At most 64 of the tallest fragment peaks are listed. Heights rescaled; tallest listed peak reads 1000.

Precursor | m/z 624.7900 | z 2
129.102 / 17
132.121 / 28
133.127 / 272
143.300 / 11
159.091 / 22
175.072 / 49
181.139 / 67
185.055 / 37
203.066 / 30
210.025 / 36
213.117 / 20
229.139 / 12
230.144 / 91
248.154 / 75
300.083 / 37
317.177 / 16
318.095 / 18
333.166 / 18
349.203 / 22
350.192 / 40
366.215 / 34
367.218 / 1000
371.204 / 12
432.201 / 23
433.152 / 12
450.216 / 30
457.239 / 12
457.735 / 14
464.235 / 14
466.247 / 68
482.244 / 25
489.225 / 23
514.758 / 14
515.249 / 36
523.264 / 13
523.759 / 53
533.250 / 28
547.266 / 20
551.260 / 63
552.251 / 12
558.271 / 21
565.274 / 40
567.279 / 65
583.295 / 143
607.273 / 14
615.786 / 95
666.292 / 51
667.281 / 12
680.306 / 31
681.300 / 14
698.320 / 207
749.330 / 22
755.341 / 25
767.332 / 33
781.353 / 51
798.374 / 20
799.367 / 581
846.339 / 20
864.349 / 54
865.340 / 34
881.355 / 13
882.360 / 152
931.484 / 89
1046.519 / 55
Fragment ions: 181.139 [y1 +R(+6.02)], 367.218 [y2 +W], 482.244 [y3 +D], 583.295 [y4 +T], 698.320 [y5 +D], 799.367 [y6 +T], 931.484 [y7 +K(+4.03)], 466.247 [y7++], 1046.519 [y8 +D], 523.759 [y8++], 567.279 [y9++ +S], 203.066 [b2 +DS], 318.095 [b3 +D], 450.216 [b4 +K(+4.03)], 551.260 [b5 +T], 666.292 [b6 +D], 767.332 [b7 +T], 882.360 [b8 +D], 350.192 [y2-NH3], 464.235 [y3-H2O], 565.274 [y4-H2O], 680.306 [y5-H2O], 681.300 [y5-NH3], 781.353 [y6-H2O], 457.239 [y7-H2O++], 457.735 [y7-NH3++], 514.758 [y8-H2O++], 515.249 [y8-NH3++], 558.271 [y9-H2O++], 185.055 [b2-H2O], 300.083 [b3-H2O], 432.201 [b4-H2O], 533.250 [b5-H2O], 749.330 [b7-H2O], 864.349 [b8-H2O], 865.340 [b8-NH3], 175.072 [a2], 523.264 [a5], 615.786 [precursor-H2O++], 248.154 [internal DK(+4.03)], 349.203 [internal DK(+4.03)T], 159.091 [imm W]
Candidates, best first:
1. DSDK(+4.03)TDTDWR(+6.02) [secure, 99%]
Formula: C44[13C]6H71[2H]4N15O22 | Precursor mass error: -0.7 ppm | Matched intensity: 83% | Bond coverage: 9 of 9 | Protein's organism: Homo sapiens

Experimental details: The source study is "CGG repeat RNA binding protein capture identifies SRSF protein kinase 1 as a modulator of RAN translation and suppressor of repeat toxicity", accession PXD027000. Organism of origin: Homo sapiens. Conditions of this sample: strain: HEK293T; material: cells; extract: FLAG pull-down of PP7-tagged RNA. Digestion protease: trypsin. Measured on Orbitrap Fusion (HCD).